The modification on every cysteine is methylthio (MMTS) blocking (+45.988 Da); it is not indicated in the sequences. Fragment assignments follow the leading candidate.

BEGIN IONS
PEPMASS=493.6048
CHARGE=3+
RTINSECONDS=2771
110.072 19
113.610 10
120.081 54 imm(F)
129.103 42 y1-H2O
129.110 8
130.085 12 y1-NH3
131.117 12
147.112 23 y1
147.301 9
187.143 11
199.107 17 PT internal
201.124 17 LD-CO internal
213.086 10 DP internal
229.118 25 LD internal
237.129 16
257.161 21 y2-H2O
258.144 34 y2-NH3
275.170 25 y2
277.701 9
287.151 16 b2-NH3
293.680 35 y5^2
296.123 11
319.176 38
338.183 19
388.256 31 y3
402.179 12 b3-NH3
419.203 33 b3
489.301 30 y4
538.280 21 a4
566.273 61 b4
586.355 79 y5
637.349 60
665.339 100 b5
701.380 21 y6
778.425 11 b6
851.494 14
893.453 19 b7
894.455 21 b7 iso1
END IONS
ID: FRDFVLDPTIQK (very strong)
Molecular formula: C69H107N17O19; Explained intensity: 77%; Stretches of unproven order: F1-D3

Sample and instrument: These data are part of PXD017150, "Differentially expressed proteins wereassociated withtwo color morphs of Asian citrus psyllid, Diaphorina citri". Organism of origin: Diaphorina citri. Whole psyllids cryoground, TCA/acetone precipitation, urea/TEAB resuspension, DTT reduction, MMTS alkylation, trypsin digestion, MCX SPE cleanup; LC-MS/MS on a Q Exactive. Proteins were proteolysed with trypsin. Instrument used: Q Exactive.